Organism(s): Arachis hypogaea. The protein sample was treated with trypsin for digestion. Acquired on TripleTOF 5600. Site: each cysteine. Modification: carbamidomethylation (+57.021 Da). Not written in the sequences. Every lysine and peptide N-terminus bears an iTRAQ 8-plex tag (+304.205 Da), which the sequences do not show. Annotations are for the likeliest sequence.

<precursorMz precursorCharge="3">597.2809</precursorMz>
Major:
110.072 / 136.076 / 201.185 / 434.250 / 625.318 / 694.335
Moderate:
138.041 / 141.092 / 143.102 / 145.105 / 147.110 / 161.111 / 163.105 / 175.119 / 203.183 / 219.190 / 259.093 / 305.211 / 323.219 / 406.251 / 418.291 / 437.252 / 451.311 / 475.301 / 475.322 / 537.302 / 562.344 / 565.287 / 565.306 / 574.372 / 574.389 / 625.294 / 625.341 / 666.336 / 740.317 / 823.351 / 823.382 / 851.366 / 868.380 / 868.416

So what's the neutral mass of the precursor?
1788.821 Da, which is the difference m/z − 1.00728 multiplied by 3.

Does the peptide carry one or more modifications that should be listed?
No, there is none to report.

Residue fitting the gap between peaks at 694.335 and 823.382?
Delta = 129.047; match: glutamate (E) (residue mass 129.043).

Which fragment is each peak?
175.119: y(1); 437.252: y(3); 625.318: y(5); 434.250: b(1); 565.287: b(2); 694.335: b(3); 823.382: b(4); 851.366: y(7)-NH3; 537.302: a(2); 666.336: a(3); 136.076: imm(Y); 305.211: whole tag

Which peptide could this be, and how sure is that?
EMEEVQDGMYVR (secure)